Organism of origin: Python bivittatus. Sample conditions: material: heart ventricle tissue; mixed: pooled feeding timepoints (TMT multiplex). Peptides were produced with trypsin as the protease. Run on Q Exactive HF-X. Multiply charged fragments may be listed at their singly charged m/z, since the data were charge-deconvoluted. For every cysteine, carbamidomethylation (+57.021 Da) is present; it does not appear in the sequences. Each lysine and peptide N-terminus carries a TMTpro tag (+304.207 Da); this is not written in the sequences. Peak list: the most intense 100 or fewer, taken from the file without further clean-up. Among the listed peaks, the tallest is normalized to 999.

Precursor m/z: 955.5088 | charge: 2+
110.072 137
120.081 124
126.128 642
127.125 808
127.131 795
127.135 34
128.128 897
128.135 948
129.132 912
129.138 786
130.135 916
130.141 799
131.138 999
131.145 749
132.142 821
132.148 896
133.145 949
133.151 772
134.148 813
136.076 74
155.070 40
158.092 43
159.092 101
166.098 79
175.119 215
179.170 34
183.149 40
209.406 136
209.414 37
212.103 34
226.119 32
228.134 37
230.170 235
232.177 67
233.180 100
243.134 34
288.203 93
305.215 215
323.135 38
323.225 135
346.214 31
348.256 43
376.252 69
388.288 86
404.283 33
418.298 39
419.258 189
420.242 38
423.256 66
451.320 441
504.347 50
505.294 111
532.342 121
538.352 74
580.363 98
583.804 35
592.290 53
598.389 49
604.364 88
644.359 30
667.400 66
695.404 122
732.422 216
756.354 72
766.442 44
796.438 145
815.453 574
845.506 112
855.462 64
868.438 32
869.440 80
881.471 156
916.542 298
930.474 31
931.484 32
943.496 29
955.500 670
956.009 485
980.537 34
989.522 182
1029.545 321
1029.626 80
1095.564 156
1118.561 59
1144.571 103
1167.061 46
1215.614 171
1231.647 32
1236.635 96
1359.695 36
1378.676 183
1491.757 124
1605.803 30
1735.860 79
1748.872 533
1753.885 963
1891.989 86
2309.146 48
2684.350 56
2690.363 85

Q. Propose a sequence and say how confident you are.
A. NLYADVDAAWQALR, probability 99%

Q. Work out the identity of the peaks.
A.
126.128,reporter ion
127.125,reporter ion
127.131,reporter ion
127.135,reporter ion
128.128,reporter ion
128.135,reporter ion
129.132,reporter ion
129.138,reporter ion
130.135,reporter ion
130.141,reporter ion
131.138,reporter ion
131.145,reporter ion
132.142,reporter ion
132.148,reporter ion
133.145,reporter ion
133.151,reporter ion
134.148,reporter ion
136.076,imm Y
158.092,y(1)-NH3
159.092,imm W
175.119,y(1)
288.203,y(2)
305.215,intact tag
419.258,b(1)
504.347,a(2)
532.342,b(2)
695.404,b(3)
766.442,b(4)
815.453,y(7)
881.471,b(5)
930.474,y(8)
931.484,y(8) iso1
980.537,b(6)
1029.545,y(9)
1095.564,b(7)
1144.571,y(10)
1215.614,y(11)
1378.676,y(12)
1491.757,y(13)

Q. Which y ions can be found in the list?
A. y1, y2, y7, y8, y9, y10, y11, y12 and y13.